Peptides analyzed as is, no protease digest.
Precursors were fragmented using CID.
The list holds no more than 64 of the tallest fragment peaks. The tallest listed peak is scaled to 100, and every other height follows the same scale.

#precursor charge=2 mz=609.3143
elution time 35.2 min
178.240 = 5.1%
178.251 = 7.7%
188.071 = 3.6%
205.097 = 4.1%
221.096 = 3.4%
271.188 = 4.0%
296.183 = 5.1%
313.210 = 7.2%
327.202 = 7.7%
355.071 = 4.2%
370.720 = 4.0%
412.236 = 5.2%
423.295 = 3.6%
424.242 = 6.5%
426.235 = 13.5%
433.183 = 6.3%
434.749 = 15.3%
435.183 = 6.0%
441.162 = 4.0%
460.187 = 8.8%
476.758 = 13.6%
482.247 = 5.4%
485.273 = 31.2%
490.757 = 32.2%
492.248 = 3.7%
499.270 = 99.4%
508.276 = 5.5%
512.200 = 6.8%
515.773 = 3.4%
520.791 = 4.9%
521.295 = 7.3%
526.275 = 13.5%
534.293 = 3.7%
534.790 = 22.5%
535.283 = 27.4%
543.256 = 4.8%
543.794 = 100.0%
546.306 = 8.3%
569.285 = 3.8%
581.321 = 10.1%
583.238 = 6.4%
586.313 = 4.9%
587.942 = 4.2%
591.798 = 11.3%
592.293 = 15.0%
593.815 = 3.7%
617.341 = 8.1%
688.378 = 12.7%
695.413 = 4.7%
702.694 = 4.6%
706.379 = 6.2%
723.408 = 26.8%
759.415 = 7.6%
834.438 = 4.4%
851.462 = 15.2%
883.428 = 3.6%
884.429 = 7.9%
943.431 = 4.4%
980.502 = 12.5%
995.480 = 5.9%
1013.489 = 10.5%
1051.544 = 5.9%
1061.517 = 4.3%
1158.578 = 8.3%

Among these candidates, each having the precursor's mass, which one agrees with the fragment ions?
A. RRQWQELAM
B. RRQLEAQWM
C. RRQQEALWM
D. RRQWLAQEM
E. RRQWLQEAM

E - RRQWLQEAM. In terms of matched b and y ions, the counts are 5 for A, 3 for B, 3 for C, 4 for D and 7 for E.

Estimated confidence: high, 99%
Explained peaks:
221.096 y2
1061.517 y8
313.210 b2
370.720 b5++
434.749 b6++
499.270 b7++
534.790 b8++
460.187 y4-H2O
296.183 b2-NH3
424.242 b3-NH3
723.408 b5-NH3
851.462 b6-NH3
426.235 b6-NH3++
980.502 b7-NH3
490.757 b7-NH3++
1051.544 b8-NH3
526.275 b8-NH3++